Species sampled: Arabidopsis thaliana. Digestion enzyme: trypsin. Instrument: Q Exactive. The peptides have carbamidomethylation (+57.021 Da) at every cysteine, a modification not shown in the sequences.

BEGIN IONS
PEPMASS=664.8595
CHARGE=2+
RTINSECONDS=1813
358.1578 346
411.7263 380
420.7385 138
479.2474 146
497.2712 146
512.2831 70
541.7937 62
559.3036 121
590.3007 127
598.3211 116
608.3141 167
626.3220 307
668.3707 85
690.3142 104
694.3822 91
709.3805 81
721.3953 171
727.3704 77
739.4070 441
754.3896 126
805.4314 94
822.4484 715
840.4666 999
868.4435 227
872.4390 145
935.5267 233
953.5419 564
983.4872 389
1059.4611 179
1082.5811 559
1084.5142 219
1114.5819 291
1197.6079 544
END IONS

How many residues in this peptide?
A total of 12 residues.

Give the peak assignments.
840.4666 b8+
822.4484 b8-H2O+
953.5419 b9+
1082.5811 b10+
1197.6079 b11+
739.4070 b7+
411.7263 b8-H2O++
358.1578 y3-H2O+
1114.5819 y10+
935.5267 b9-H2O+
721.3953 b7-H2O+
608.3141 y11++
497.2712 internal PNATI
872.4390 y8+
590.3007 y5+
668.3707 b6+
541.7937 b10++

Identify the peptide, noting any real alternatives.
1. LTNKPNATIEDL (high)

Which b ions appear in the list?
b6, b7, b8, b9, b10 and b11.